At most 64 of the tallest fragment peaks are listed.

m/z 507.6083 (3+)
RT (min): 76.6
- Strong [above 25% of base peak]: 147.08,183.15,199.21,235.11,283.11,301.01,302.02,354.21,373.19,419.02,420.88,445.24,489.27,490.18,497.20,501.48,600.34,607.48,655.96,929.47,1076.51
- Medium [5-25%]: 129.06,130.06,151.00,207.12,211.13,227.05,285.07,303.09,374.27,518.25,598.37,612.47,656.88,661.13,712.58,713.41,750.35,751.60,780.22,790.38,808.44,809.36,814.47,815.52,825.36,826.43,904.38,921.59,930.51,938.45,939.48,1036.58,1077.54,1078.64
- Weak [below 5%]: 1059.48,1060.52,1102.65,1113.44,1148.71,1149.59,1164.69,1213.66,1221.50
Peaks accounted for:
| m/z | ion |
|---|---|
| 129.06 | y1-H2O |
| 147.08 | y1 |
| 183.15 | a2 |
| 211.13 | b2 |
| 354.21 | b6^2 |
| 373.19 | y3 |
| 374.27 | y3 13C |
| 445.24 | b4 |
| 518.25 | b9^2 |
| 598.37 | y10-H2O^2 |
| 600.34 | y5 |
| 607.48 | y10^2 |
| 655.96 | y11^2 |
| 712.58 | y12^2 |
| 790.38 | b7-H2O |
| 808.44 | b7 |
| 814.47 | y7 |
| 815.52 | y7 13C |
| 921.59 | b8 |
| 929.47 | y8 |
| 930.51 | y8 13C |
| 1059.48 | y9-NH3 |
| 1076.51 | y9 |
| 1077.54 | y9 13C |
| 1148.71 | b10 |
| 1149.59 | b10 13C |
| 1213.66 | y10 |
Candidates, best first:
1. PLPHFDTINLPEK | confident, 99%
Calculated monoisotopic mass: 1519.8035 Da
Precursor mass error: -0.3 ppm
Explained intensity: 50%
Cleavages seen: 11 of 12
Species: Homo sapiens
Precursor neutral mass: 1519.803 Da
Specificity: one end was not made by the enzyme
Residues whose order the peaks leave open: P11-E12

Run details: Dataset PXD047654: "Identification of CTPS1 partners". The sample under study is from Homo sapiens. The sample: strain: HEK293T; material: cells; extract: GFP-Trap immunoprecipitate, on-bead tryptic digest. The digesting enzyme was trypsin. Spectra from Orbitrap Fusion, fragmentation method HCD. MS2 resolution: low (0.5 m/z tolerance).